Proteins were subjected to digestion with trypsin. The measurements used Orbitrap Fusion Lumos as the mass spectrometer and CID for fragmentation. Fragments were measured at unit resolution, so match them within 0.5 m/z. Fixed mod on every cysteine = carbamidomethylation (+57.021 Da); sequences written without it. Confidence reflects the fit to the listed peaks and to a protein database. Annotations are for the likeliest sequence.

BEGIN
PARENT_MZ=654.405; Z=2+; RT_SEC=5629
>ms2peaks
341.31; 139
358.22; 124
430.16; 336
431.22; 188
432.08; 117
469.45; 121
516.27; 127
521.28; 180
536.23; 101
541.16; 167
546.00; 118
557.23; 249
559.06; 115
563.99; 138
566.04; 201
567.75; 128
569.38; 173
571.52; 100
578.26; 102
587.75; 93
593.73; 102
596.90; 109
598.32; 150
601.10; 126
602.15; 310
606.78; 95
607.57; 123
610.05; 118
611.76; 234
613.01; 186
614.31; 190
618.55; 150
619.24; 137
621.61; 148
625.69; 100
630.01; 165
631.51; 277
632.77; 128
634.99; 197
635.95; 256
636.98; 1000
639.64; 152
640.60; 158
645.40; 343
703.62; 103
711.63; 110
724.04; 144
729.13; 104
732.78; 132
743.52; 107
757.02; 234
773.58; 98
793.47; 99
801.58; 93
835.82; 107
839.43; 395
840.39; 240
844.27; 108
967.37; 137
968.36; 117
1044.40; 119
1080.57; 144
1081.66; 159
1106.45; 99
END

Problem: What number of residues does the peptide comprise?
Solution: The peptide has 11 residues.

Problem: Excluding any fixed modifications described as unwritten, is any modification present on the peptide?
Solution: No, nothing to report.

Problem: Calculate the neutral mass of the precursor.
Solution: Evaluating 2 × (m/z − 1.00728) gives 1306.795 Da.

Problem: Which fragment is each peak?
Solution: y4 at 516.27 | y7 +PLL at 839.43 | y9 +LQ at 1080.57 | b3 +NIL at 341.31 | b4 +Q at 469.45 | prec-H2O 2+ at 645.40 | y7 M+1 at 840.39

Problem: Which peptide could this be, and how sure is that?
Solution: NILQPLLIDIR
Probability correct: 99%
Other candidates: -

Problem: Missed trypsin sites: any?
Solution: None were missed.

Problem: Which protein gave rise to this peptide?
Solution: Methyltransferase-like 26 (PIBRA_LOCUS7739, A0A9P0TGR4, Pieris brassicae), residues 103 to 113; the same sequence is also encoded elsewhere (other genes: 1).

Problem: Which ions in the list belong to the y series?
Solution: y4, y7 and y9.